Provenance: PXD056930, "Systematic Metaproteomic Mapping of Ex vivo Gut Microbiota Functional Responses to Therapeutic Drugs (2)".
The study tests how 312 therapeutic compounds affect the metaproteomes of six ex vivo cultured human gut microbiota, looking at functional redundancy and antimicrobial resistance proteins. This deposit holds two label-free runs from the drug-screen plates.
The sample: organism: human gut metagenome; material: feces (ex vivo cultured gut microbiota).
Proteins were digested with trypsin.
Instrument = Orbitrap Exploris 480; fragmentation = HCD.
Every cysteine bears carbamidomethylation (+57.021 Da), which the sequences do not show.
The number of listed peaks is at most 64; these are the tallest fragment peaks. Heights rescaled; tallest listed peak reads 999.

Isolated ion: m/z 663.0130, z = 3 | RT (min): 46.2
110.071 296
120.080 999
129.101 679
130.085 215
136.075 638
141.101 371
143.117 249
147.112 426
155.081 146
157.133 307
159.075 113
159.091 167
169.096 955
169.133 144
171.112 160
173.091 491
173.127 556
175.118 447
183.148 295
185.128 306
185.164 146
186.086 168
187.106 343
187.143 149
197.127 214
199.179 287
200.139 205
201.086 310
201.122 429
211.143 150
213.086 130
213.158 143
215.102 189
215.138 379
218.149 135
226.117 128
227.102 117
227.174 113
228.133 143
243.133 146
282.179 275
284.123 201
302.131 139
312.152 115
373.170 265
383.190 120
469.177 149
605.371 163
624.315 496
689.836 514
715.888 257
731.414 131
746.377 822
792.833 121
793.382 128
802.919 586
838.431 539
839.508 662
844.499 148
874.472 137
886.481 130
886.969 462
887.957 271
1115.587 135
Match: VDPAILMGCRPGDLFVAR
Confidence in the match: 99%
Modified residues: only the fixed ones
Precursor error: -0.4 ppm
Share of listed intensity explained: 34%
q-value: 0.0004
Annotation: y1 = 175.118, y5 = 605.371, y8 = 874.472, y11++ = 624.315, y12++ = 689.836, y13++ = 746.377, y14++ = 802.919, y15++ = 838.431, y16++ = 886.969, b2 = 215.102, b3 = 312.152, b4 = 383.190, a2 = 187.106, internal PAI = 282.179, internal DPA = 284.123, F immonium = 120.080